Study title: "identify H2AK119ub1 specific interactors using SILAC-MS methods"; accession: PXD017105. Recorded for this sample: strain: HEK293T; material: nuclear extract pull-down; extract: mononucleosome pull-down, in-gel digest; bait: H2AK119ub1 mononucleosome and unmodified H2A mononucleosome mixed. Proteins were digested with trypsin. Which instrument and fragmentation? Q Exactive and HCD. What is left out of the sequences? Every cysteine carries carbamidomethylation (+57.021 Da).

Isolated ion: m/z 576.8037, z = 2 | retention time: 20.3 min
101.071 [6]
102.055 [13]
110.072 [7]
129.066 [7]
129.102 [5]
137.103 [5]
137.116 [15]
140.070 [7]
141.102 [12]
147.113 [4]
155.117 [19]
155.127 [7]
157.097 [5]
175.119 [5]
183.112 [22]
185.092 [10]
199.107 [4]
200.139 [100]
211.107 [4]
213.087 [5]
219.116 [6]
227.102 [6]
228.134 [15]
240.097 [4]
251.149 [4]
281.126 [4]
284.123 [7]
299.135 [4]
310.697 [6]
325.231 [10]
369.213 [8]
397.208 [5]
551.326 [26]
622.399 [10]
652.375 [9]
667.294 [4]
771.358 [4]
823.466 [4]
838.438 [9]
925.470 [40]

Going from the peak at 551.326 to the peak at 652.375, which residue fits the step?
Spacing 101.049 -> threonine (T), residue mass 101.048.

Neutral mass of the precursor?
Neutral mass = 2 × (m/z − 1.00728) = 1151.593 Da.

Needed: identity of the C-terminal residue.
Lysine, written K.

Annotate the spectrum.
a2 200.139, y9 925.470, y5 551.326, b2 228.134, y1-H2O 137.116, immonium E 102.055, y3 325.231, y8 838.438, y6 652.375, y1 155.127, PEG internal 284.123, PE internal 227.102, PEGI internal 397.208, b2-NH3 211.107, TP internal 199.107

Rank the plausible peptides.
NISGETPEGIK[Label:13C(6)15N(2)]
ID confidence: 0.99

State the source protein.
HMG box transcription factor BBX (BBX, Q8WY36), residues 563 to 573.

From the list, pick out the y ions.
y1, y3, y5, y6, y8 and y9.